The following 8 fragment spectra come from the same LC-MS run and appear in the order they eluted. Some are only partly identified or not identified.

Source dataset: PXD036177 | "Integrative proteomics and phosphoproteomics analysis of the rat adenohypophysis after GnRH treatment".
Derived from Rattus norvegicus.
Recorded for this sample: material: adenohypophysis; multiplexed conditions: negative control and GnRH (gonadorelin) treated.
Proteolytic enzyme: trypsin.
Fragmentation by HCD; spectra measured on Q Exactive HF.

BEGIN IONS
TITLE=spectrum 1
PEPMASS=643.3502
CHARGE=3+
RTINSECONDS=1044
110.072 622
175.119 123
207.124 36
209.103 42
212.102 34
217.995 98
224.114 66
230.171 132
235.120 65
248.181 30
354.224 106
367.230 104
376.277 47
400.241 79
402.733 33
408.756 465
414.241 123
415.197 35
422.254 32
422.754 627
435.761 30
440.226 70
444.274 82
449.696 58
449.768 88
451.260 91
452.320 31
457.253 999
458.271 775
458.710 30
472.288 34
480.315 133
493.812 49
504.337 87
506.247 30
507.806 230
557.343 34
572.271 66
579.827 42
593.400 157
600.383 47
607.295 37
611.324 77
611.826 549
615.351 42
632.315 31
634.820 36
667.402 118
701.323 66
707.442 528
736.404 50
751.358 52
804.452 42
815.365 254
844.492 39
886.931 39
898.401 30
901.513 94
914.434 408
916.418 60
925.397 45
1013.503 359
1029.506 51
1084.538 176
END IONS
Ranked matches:
#1 [TMT6plex]-HIINHAVVNEDPNAR (0.99)
PTMs: a TMT 6/10/11-plex tag on the N-terminus; Source protein: Kinesin family member 13B (Kif13b, A0ABK0LK29); Position in protein: 426-440
Fragment annotation: 457.25 [y4], 458.27 [b6^2+], 422.75 [b5^2+], 110.07 [imm H], 707.44 [b4], 914.43 [y8], 1013.50 [y9], 815.37 [y7], 507.81 [b7^2+], 1084.54 [y10], 593.40 [b3], 480.32 [b2], 230.17 [intact tag], 414.24 [b5-NH3^2+], 175.12 [y1], 354.22 [b4^2+], 367.23 [b1], 440.23 [y4-NH3], 701.32 [y6], 736.40 [b11^2+], 209.10 [internal-HA], 844.49 [b5], 557.34 [b8^2+], 212.10 [internal-PN], 452.32 [a2]
Probable co-eluting peptide: [TMT6plex]-NTHC[Carbamidomethyl]SSLPHYQK[TMT6plex] (3+, m/z 644.01): 376.28 [y1], 504.34 [y2], 667.40 [y3], 901.51 [y5], 916.42 [b6], 1029.51 [b7]

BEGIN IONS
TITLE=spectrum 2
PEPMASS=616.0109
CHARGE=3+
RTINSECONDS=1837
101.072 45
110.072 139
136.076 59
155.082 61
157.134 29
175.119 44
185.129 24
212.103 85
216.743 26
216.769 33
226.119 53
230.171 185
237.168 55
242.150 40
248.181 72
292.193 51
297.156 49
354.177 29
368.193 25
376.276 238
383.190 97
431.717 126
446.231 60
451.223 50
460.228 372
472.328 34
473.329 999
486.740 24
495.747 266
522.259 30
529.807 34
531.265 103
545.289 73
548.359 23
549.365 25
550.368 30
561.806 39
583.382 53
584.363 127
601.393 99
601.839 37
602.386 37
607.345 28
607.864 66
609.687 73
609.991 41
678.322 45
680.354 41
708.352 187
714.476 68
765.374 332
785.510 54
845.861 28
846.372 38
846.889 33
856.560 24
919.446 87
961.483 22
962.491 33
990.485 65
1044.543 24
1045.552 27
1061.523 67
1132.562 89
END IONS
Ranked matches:
#1 [TMT6plex]-GSGGGYGPGAAALQPK[TMT6plex] (0.90)
PTMs: a TMT 6/10/11-plex tag on the N-terminus and a TMT 6/10/11-plex tag on K16; Source protein: WAS/WASL interacting protein family, member 2 (Wipf2, D3ZUD3); Position in protein: 69-84
Fragment annotation: 473.33 [y2], 765.37 [b7], 376.28 [y1], 708.35 [b6], 230.17 [intact tag], 584.36 [y3-NH3], 601.39 [y3], 1132.56 [b12], 919.45 [b9], 212.10 [internal-GPG], 545.29 [b5], 714.48 [y4], 1061.52 [b11], 990.49 [b10], 155.08 [internal-GP], 136.08 [imm Y], 237.17 [y2^2+], 785.51 [y5], 226.12 [internal-QP], 297.16 [internal-PGAA], 101.07 [imm Q], 680.35 [a6], 242.15 [internal-LQ], 962.49 [a10], 157.13 [internal-AL-CO], 368.19 [internal-PGAAA], 185.13 [internal-AL]

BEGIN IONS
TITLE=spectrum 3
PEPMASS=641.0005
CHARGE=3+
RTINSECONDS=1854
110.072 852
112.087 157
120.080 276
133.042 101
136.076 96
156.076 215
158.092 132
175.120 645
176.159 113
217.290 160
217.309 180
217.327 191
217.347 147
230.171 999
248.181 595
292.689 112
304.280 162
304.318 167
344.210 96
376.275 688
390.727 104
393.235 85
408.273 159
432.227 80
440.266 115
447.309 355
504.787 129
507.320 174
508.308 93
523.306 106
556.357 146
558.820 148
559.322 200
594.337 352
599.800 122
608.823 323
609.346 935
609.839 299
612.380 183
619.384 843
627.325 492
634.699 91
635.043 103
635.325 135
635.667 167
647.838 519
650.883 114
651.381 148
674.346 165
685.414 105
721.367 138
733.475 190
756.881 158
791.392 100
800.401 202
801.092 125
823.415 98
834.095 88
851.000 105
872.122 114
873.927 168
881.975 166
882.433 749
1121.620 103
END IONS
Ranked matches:
#1 [TMT6plex]-YK[TMT6plex]EENGDFASFR (0.98)
PTMs: a TMT 6/10/11-plex tag on the N-terminus and a TMT 6/10/11-plex tag on K2
Fragment annotation: 230.17 [intact tag], 175.12 [y1], 647.84 [b7^2+], 627.33 [y5], 120.08 [imm F], 800.40 [b10^2+], 733.48 [b2-NH3], 873.93 [b11^2+], 756.88 [b9^2+], 112.09 [imm R-NH3], 721.37 [b8^2+], 635.33 [parent-NH3^3+], 158.09 [y1-NH3], 504.79 [b4^2+], 440.27 [b3^2+], 791.39 [b10-H2O^2+], 136.08 [imm Y], 393.24 [b1]

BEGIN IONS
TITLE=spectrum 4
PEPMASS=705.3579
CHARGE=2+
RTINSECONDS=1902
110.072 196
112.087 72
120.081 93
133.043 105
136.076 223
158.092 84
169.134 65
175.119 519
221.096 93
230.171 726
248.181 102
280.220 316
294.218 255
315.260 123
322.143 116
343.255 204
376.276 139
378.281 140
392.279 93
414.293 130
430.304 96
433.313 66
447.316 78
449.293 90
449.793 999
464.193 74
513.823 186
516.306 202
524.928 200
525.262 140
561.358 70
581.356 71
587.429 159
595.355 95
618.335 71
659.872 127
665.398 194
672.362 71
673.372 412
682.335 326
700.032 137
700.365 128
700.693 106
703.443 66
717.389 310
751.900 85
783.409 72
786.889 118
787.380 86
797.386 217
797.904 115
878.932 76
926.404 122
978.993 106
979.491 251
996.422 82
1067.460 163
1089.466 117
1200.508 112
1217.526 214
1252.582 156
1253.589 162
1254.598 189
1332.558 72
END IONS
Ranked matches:
#1 [TMT6plex]-LAFAANEC[Carbamidomethyl]ER (0.90)
PTMs: a TMT 6/10/11-plex tag on the N-terminus and carbamidomethylation on C8; Source protein: Valine--tRNA ligase, mitochondrial (Vars2, Q6MG21); Position in protein: 787-796
Fragment annotation: 230.17 [intact tag], 175.12 [y1], 343.26 [b1], 1067.46 [y9], 414.29 [b2], 315.26 [a1], 133.04 [imm C(cam)], 120.08 [imm F], 158.09 [y1-NH3], 996.42 [y8], 464.19 [y3], 112.09 [imm R-NH3], 561.36 [b3]
Probable co-eluting peptide: [TMT6plex]-K[TMT6plex]PVDQYEDC[Carbamidomethyl]YLAR (3+, m/z 705.70): 682.34 [y5], 926.40 [y7], 1089.47 [y8], 1217.53 [y9], 1332.56 [y10]

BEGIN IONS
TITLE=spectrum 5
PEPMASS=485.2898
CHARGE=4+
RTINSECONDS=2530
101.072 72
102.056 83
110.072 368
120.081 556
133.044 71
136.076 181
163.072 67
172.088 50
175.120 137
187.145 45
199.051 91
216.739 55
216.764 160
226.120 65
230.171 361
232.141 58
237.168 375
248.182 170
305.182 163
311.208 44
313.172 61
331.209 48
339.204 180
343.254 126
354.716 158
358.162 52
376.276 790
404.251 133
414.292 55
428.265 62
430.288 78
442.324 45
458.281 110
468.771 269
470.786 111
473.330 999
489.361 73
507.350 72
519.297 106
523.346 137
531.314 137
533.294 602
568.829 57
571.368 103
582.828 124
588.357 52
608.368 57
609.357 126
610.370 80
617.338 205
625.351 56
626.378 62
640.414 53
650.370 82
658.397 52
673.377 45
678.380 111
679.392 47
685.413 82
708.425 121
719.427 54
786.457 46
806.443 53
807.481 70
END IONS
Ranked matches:
#1 [TMT6plex]-ELHVVEEVSTLPK[TMT6plex] (0.98)
PTMs: a TMT 6/10/11-plex tag on the N-terminus and a TMT 6/10/11-plex tag on K13; Source protein: PDZ domain-containing protein 8 (Pdzd8, D3ZXY2); Position in protein: 812-824
Fragment annotation: 473.33 [y2], 376.28 [y1], 533.29 [b7^2+], 237.17 [y2^2+], 110.07 [imm H], 230.17 [intact tag], 468.77 [b6^2+], 617.34 [b9-H2O^2+], 305.18 [b3^2+], 354.72 [b4^2+], 404.25 [b5^2+], 609.36 [b3], 582.83 [b8^2+], 708.43 [b4], 102.06 [imm E], 358.16 [internal-VEE]

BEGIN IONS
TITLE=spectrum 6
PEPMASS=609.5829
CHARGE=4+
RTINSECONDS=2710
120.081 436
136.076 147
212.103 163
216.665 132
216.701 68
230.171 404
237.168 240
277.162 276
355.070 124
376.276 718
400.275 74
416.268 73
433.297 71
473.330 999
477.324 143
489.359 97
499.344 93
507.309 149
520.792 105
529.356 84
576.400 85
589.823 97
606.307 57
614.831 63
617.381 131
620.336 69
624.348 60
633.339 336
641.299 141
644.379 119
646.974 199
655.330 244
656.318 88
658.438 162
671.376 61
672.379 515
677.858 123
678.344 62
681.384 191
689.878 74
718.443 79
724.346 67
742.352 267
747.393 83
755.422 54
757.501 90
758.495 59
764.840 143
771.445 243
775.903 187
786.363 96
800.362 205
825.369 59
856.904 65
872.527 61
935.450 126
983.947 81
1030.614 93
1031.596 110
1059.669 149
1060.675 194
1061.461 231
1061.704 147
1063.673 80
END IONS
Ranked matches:
#1 [TMT6plex]-VDIDVPNVDAQGPELHMK[TMT6plex] (0.90)
PTMs: a TMT 6/10/11-plex tag on the N-terminus and a TMT 6/10/11-plex tag on K18; Source protein: AHNAK nucleoprotein (Ahnak, A0ABK0LFP9); Position in protein: 889-906
Fragment annotation: 376.28 [y1], 672.38 [b4], 230.17 [intact tag], 771.45 [b5], 775.90 [y12-NH3^2+], 507.31 [y2], 677.86 [y10^2+], 644.38 [y3], 520.79 [y7^2+], 529.36 [a3], 416.27 [a2], 620.34 [y9^2+]
Probable co-eluting peptide: [TMT6plex]-TLTIVDTGIGM[Oxidation]TK[TMT6plex] (3+, m/z 608.69): 477.32 [y2], 658.44 [b4], 681.38 [y4], 757.50 [b5], 872.53 [b6]

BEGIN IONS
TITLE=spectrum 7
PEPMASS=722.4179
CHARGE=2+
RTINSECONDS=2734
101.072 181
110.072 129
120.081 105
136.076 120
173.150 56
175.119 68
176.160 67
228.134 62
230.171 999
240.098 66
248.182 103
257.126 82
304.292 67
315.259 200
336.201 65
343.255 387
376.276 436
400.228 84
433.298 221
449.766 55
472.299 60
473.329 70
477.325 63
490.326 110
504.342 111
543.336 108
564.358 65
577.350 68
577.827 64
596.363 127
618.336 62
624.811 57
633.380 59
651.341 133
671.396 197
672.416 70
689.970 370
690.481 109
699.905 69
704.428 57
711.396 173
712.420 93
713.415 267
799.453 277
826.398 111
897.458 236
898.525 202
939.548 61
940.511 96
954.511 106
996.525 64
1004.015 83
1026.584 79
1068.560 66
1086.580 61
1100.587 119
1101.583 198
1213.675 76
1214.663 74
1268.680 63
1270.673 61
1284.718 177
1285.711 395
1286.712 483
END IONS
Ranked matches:
#1 [TMT6plex]-LFSSFEQK[TMT6plex] (0.99)
PTMs: a TMT 6/10/11-plex tag on the N-terminus and a TMT 6/10/11-plex tag on K8
Fragment annotation: 230.17 [intact tag], 376.28 [y1], 343.26 [b1], 713.42 [parent-H2O^2+], 315.26 [a1], 1101.58 [y7], 101.07 [imm Q], 504.34 [y2], 490.33 [b2], 954.51 [y6], 120.08 [imm F], 940.51 [b6], 577.35 [b3], 1068.56 [b7], 633.38 [y3]

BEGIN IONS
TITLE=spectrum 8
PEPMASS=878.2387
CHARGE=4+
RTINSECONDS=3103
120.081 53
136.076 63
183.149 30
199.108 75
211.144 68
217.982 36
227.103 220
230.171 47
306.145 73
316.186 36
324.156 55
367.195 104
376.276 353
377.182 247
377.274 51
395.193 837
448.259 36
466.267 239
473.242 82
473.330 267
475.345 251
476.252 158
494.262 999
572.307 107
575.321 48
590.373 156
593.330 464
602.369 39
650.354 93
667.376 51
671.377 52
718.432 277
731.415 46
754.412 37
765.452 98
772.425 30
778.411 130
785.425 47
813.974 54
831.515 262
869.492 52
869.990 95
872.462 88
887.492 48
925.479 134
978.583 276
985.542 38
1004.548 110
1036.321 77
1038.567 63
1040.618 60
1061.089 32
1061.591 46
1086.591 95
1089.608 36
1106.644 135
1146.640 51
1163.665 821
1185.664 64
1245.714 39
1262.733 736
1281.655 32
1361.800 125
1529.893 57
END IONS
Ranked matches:
#1 [TMT6plex]-SGEK[TMT6plex]PLLGGSLM[Oxidation]EYAILSAIAAM[Oxidation]NEPK[TMT6plex] (0.60)
Fragment annotation: 494.26 [y7-H2O^2+], 376.28 [y1], 473.33 [y2], 1004.55 [b15^2+], 136.08 [imm Y], 813.97 [b12-H2O^2+], 887.49 [b13^2+], 230.17 [intact tag], 1061.59 [b16^2+ iso1], 602.37 [y3], 1061.09 [b16^2+]